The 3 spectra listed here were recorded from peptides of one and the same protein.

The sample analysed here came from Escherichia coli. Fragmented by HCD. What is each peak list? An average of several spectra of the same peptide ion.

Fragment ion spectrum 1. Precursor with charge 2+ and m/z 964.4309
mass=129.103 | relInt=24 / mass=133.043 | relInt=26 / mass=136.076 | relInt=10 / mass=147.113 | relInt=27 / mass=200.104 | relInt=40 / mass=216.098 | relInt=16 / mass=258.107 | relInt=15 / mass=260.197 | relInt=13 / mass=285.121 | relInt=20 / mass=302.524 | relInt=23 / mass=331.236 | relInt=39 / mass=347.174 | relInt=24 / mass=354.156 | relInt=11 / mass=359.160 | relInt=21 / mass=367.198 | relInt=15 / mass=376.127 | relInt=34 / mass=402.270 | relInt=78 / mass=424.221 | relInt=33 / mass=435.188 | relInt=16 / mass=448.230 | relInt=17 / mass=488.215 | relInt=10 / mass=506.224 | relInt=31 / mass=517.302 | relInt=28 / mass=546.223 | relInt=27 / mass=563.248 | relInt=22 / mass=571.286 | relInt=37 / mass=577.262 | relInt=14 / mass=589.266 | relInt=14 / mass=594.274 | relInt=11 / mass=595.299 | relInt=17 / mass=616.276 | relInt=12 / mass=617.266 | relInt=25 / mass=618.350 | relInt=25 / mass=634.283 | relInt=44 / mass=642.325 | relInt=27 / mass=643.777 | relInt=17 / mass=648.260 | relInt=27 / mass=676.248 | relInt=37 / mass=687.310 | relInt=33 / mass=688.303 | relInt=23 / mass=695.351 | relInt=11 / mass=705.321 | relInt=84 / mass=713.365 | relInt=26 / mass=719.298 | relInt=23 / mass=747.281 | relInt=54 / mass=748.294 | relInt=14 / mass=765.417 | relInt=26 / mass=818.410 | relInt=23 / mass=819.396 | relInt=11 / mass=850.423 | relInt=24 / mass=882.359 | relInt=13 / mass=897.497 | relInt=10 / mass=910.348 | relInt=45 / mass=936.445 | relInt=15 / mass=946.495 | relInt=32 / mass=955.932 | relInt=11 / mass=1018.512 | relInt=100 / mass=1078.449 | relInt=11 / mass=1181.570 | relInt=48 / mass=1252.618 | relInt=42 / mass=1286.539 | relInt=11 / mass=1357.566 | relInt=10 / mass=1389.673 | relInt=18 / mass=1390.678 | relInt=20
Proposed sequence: TNC(+57.02)YHAYPAHAAFGGYK, 99%
Ion assignments:
y1: 147.113
y3: 367.198
y4: 424.221
y5: 571.286
y6: 642.325
y7: 713.365
y8: 850.423
y10: 1018.512
y11: 1181.570
y12: 1252.618
y13: 1389.673
y13++: 695.351
b2: 216.098
b3: 376.127
b5: 676.248
b6: 747.281
b7: 910.348
b9: 1078.449
b11: 1286.539
b11++: 643.777
b12: 1357.566
y1-H2O: 129.103
b16-H2O++: 882.359
a5: 648.260
a6: 719.298
precursor-NH3++: 955.932
AAFG internal: 347.174
PAHAA internal: 448.230
PAHAAF internal: 595.299
imm(C(cam)): 133.043
imm(Y): 136.076
b6 isotope: 748.294
y13 isotope: 1390.678

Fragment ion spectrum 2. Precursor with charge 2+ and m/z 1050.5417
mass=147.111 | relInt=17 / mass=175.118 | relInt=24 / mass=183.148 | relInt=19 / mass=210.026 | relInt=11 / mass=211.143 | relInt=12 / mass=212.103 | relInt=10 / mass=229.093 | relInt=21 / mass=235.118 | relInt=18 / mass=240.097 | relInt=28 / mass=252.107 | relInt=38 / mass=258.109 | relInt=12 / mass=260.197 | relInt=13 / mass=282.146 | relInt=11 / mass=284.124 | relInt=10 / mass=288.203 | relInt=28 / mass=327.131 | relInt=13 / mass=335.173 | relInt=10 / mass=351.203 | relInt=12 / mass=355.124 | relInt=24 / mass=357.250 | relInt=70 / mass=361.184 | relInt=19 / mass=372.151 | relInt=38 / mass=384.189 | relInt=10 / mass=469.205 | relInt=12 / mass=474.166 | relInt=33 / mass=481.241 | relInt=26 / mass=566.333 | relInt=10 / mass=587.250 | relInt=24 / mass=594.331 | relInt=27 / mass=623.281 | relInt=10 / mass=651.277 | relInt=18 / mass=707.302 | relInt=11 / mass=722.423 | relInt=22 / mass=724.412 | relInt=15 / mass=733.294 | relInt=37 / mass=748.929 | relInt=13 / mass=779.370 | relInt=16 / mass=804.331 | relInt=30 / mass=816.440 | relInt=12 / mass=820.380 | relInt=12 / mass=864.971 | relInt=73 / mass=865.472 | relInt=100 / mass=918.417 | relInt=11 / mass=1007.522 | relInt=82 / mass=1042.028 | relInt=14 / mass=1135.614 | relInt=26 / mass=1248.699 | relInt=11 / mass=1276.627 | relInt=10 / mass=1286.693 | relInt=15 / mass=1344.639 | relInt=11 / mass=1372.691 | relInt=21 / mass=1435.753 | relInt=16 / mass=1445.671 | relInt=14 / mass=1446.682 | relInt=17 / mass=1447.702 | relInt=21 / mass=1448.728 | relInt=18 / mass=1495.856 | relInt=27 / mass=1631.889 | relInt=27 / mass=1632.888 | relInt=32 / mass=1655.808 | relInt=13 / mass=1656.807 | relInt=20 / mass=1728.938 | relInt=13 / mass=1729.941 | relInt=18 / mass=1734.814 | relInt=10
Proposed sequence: (+42.01)-TNNPPSAQIKPGEYGFPLK, 99%
Ion assignments:
y1: 147.111
y2: 260.197
y3: 357.250
y9: 1007.522
y10: 1135.614
y11: 1248.699
y15: 1631.889
y15++: 816.440
y16: 1728.938
y16++: 864.971
b2: 258.109
b3: 372.151
b4: 469.205
b2-H2O: 240.097
b3-NH3: 355.124
b7-NH3: 707.302
precursor-NH3++: 1042.028
PPS internal: 282.146
PGE internal: 284.124
PSAQ internal: 384.189
PPSAQ internal: 481.241
PPSAQI internal: 594.331
PGEYGF internal: 651.277
y16++ isotope: 865.472
y15 isotope: 1632.888
y16 isotope: 1729.941

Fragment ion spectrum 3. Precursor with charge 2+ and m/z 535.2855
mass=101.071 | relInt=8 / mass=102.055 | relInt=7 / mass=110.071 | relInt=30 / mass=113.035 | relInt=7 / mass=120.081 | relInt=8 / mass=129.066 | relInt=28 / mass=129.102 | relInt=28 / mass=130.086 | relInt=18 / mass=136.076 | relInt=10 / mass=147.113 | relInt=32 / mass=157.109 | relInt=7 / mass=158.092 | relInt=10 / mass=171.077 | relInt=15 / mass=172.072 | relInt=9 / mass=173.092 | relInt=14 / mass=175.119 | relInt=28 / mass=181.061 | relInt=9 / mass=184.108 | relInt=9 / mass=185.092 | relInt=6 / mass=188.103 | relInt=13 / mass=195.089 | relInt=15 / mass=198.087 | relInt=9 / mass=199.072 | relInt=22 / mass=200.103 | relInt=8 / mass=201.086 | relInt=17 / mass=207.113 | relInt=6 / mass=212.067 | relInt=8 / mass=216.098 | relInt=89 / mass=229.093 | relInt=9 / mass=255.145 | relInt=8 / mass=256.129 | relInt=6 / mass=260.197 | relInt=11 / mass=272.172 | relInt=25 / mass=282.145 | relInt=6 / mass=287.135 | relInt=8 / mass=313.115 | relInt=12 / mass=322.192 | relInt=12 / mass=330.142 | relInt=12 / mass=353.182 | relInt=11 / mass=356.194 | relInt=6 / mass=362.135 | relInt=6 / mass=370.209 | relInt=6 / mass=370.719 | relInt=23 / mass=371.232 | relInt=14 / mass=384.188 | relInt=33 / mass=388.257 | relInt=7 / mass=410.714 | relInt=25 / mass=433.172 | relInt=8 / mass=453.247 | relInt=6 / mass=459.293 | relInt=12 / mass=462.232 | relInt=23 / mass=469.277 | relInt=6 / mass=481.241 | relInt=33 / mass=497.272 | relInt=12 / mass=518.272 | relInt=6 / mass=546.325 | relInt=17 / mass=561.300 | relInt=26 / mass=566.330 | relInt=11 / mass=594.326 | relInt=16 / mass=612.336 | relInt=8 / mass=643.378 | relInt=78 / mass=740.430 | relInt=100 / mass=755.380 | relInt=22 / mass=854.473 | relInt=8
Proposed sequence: TNNPPSAQIK, 99%
Ion assignments:
y1: 147.113
y2: 260.197
y3: 388.257
y4: 459.293
y5: 546.325
y6: 643.378
y6++: 322.192
y7: 740.430
y7++: 370.719
y8: 854.473
b2: 216.098
b3: 330.142
y1-H2O: 129.102
y1-NH3: 130.086
y3-NH3: 371.232
b2-H2O: 198.087
b2-NH3: 199.072
b3-NH3: 313.115
a2: 188.103
PS internal: 185.092
AQ internal: 200.103
NN internal: 229.093
PSA internal: 256.129
PPS internal: 282.145
SAQ internal: 287.135
PPSA internal: 353.182
PSAQ internal: 384.188
PPSAQ internal: 481.241
PSAQI internal: 497.272
PPSAQI internal: 594.326
imm(Q): 101.071

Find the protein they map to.
Aldehyde dehydrogenase B (aldB, P37685).

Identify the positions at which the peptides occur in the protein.
TNNPPSAQIK (2-11), TNNPPSAQIKPGEYGFPLK (2-20), TNCYHAYPAHAAFGGYK (462-478).

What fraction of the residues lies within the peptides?
36/512 residues (7%).